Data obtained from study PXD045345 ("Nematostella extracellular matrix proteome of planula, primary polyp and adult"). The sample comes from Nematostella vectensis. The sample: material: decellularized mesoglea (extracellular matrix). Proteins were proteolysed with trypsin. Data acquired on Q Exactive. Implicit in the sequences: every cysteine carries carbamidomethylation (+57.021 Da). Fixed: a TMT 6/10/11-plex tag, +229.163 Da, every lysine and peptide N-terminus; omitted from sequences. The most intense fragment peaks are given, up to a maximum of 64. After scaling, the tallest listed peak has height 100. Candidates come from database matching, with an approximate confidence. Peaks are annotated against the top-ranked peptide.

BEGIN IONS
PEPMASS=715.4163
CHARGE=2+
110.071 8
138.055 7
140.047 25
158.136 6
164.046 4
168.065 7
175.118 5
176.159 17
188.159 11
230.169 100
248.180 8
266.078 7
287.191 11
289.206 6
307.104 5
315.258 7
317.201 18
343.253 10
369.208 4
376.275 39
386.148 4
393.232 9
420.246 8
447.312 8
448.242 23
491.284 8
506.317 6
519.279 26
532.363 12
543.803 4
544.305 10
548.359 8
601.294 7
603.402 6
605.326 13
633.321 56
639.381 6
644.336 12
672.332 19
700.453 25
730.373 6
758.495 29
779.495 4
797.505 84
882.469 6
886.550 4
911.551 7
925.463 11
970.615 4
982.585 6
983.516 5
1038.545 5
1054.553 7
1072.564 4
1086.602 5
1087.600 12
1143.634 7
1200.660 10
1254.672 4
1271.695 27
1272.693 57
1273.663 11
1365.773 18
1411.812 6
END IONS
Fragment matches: 376.28 y(1) +K; 532.36 y(3) +GV; 603.40 y(4) +A; 700.45 y(5) +P; 797.51 y(6) +P; 911.55 y(7) +N; 982.59 y(8) +A; 317.20 b(1) +S; 448.24 b(2) +M; 519.28 b(3) +A; 633.32 b(4) +N; 730.37 b(5) +P; 1054.55 b(9); 289.21 a(1); 420.25 a(2); 491.28 a(3); 605.33 a(4); 230.17 tag ion
Sequences that fit:
1. SMANPPAGVK - very high, 99%
Formula: C57[13C]8H110N14[15N]2O17S
Share of listed intensity explained: 49%
Observed mass: 1428.818 Da
Stretches of unproven order: G8-V9